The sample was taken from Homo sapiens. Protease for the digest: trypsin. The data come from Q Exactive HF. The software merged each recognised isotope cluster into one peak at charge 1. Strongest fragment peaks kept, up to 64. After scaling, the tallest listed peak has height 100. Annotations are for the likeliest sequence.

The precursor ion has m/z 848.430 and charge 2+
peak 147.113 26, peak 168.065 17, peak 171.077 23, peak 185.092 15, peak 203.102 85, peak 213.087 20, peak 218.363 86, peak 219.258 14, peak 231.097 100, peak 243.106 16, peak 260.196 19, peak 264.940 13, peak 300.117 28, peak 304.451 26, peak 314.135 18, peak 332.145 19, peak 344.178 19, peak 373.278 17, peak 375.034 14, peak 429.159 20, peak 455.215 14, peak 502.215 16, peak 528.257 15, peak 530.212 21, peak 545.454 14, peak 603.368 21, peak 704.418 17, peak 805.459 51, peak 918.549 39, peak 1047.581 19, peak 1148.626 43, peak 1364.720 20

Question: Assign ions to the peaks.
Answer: 147.113 y1 +K | 260.196 y2 +I | 373.278 y3 +I | 603.368 y5 +TE | 704.418 y6 +T | 805.459 y7 +T | 918.549 y8 +I | 1047.581 y9 +E | 1148.626 y10 +T | 1364.720 y12 +SE | 231.097 b2 +TE | 332.145 b3 +T | 213.087 b2-18 | 314.135 b3-18 | 530.212 b5-18 | 203.102 a2 | 344.178 TEI internal

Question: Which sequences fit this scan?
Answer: TETSETEITTTEIIK [firm]